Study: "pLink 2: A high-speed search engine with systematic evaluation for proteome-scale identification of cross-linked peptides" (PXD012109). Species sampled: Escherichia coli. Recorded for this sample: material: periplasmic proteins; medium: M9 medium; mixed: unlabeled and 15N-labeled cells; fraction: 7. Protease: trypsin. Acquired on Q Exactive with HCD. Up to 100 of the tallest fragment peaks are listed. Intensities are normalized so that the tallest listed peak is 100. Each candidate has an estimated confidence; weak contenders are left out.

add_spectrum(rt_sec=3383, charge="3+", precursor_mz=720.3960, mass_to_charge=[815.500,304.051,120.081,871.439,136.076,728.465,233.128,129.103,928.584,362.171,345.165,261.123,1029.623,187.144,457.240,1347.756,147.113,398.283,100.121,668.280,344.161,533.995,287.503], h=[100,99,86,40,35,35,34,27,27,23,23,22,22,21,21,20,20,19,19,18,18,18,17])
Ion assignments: 815.500 -> y8, 120.081 -> immonium F, 136.076 -> immonium Y, 728.465 -> y7, 233.128 -> PY-CO internal, 129.103 -> b2^2, 928.584 -> y9, 362.171 -> TPY internal, 261.123 -> PY internal, 1029.623 -> y10, 147.113 -> y1, 344.161 -> TPY-H2O internal
Candidate peptides:
1. KKYDFSTPYTISGIQALVK (probable)
Calculated mass: 2158.1674 Da
Precursor error: -0.6 ppm
Backbone bonds with an ion: 6 of 18
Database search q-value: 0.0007
From protein: L-cystine-binding protein TcyJ (tcyJ, P0AEM9)
Species: Escherichia coli
Observed mass: 2158.166 Da